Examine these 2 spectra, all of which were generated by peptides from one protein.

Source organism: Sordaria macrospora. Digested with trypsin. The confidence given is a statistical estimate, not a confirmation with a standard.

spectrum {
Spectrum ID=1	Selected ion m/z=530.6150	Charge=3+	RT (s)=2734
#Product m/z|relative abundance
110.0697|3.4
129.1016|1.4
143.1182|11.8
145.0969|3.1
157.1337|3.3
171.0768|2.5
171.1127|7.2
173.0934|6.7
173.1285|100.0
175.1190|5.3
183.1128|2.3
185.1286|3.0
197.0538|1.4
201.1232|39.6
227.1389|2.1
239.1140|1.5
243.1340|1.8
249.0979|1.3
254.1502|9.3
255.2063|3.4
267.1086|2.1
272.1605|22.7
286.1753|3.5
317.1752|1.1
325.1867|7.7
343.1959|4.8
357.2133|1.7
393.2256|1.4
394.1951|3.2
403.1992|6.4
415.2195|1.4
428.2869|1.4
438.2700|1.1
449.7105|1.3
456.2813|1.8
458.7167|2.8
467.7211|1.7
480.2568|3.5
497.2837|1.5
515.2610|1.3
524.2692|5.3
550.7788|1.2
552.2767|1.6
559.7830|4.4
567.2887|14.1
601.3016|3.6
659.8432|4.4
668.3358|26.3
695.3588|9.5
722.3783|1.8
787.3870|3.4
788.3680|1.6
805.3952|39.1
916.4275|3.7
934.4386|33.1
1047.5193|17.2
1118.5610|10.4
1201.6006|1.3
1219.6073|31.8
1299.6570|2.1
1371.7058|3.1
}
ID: SLAVTALEHTSSFAR, 0.99
Explained peaks: a2 = 173.1285, b2 = 201.1232, y7 = 805.3952, y8 = 934.4386, y11 = 1219.6073, y6 = 668.3358, b3 = 272.1605, y9 = 1047.5193, y5 = 567.2887, internal-AV-28 = 143.1182, y10 = 1118.5610, y13(2+) = 695.3588, b3-18 = 254.1502, internal-AV = 171.1127, internal-TA = 173.0934, y7(2+) = 403.1992, y1 = 175.1190, y9(2+) = 524.2692, internal-AVTA = 343.1959, y10(2+) = 559.7830, y12(2+) = 659.8432, y8-18 = 916.4275, y11-18(2+) = 601.3016, internal-TAL = 286.1753, y4 = 480.2568, y7-18 = 787.3870, imm. H = 110.0697, internal-LA-28 = 157.1337, y7-18(2+) = 394.1951, internal-TA-28 = 145.0969, y13-18 = 1371.7058, internal-LA = 185.1286, y8-18(2+) = 458.7167, b2-18 = 183.1128, internal-EH = 267.1086, internal-LE = 243.1340, y8(2+) = 467.7211, y7-17 = 788.3680, internal-HT = 239.1140, internal-TALE = 415.2195, y3 = 393.2256, y9-18(2+) = 515.2610, y11-18 = 1201.6006, internal-EH-18 = 249.0979, y10-18(2+) = 550.7788

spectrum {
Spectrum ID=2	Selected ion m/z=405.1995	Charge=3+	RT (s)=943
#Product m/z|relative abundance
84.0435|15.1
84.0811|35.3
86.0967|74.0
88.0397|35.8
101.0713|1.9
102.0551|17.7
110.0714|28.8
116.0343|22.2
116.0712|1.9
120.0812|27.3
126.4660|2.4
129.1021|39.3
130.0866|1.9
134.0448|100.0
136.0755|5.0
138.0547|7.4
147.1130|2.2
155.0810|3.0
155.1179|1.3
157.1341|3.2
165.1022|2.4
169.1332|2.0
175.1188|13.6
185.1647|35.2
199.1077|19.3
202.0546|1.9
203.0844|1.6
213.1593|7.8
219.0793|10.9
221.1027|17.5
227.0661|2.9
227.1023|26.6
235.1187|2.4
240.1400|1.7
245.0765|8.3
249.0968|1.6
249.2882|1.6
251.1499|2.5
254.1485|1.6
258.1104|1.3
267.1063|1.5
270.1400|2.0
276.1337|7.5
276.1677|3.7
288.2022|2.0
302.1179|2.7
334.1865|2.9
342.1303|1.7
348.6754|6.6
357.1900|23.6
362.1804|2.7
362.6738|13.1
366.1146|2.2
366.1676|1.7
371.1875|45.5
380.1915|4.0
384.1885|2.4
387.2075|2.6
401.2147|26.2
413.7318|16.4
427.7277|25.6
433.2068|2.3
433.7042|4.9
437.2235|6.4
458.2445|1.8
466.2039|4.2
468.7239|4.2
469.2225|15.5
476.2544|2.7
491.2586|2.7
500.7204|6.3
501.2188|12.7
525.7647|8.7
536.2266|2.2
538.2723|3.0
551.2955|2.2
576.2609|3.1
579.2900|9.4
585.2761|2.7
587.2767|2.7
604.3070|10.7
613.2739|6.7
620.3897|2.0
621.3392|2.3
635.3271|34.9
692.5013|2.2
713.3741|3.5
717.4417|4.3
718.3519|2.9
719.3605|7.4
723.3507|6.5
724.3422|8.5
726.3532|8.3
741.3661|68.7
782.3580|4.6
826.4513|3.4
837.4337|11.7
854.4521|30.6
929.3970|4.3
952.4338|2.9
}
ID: KFAQEHLPED, 0.99
Explained peaks: y1 = 134.0448, imm. L/I = 86.0967, b6 = 741.3661, b6(2+) = 371.1875, imm. D = 88.0397, imm. K-17 = 84.0811, b7 = 854.4521, imm. H = 110.0714, imm. F = 120.0812, internal-PE = 227.1023, b7(2+) = 427.7277, y1-18 = 116.0343, internal-PE-28 = 199.1077, imm. E = 102.0551, imm. E-18 = 84.0435, b6-17(2+) = 362.6738, b7-17 = 837.4337, b5 = 604.3070, b6-17 = 724.3422, y2-18 = 245.0765, b6-18 = 723.3507, internal-AQEH = 466.2039, internal-EHL = 380.1915, b2 = 276.1677, a6 = 713.3741, a7 = 826.4513, b8(2+) = 476.2544, b5-17 = 587.2767, b6-18(2+) = 362.1804, internal-HL = 251.1499, b3-18(2+) = 165.1022, imm. Q = 101.0713, b4-17 = 458.2445, y3-18 = 342.1303, internal-EH-18 = 249.0968, internal-EH = 267.1063

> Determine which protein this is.
Citrate synthase (SMACR_02401, A0A8S8ZFM5).

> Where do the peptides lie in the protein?
SLAVTALEHTSSFAR (174-188), KFAQEHLPED (367-376).

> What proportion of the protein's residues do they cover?
25 out of 469 residues (5%).